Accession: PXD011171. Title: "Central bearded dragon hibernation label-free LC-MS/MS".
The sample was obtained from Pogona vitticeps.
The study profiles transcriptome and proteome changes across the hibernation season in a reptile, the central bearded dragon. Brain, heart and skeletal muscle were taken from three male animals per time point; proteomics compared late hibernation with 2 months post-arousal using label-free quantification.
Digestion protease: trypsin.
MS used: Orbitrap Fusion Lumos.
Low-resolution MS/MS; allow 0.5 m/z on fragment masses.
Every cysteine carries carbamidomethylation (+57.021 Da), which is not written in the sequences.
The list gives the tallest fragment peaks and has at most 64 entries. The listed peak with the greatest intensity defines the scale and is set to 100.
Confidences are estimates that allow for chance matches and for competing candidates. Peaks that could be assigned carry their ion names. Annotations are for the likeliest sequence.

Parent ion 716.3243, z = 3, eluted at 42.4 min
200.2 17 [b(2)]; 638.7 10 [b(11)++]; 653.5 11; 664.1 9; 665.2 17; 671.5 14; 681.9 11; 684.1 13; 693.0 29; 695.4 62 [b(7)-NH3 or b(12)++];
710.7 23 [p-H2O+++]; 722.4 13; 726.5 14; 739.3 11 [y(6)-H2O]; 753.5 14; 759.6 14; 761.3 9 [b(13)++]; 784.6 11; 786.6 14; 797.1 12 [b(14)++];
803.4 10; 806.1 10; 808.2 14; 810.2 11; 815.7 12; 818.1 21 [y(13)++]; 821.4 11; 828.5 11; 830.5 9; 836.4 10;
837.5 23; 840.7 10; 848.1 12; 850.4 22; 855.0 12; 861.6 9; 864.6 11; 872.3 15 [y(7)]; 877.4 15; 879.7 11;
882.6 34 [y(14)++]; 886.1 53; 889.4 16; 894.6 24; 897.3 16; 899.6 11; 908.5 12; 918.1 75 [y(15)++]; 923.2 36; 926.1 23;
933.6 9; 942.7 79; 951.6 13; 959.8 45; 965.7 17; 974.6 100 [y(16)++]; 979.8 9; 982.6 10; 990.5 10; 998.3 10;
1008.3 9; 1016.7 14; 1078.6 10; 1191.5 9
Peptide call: AKLAEQAERYDDMATCM[Oxidation]K
Match confidence: 0.85
Alternatives: AKLAEQAERYDDM[Oxidation]ATCMK, probability 0.15
Positional isomers that this scan does not fully resolve.
Modifications: oxidation on M17; Molecular formula: C87H143N25O32S3; Monoisotopic mass: 2145.9493 Da; Precursor mass error: +0.8 ppm; Matched intensity: 32%; Bonds covered: 7 of 17; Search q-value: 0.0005; From protein: 14-3-3 protein theta (YWHAQ, A0ABM5GIT4); Position in protein: 10-27; Observed mass: 2145.951 Da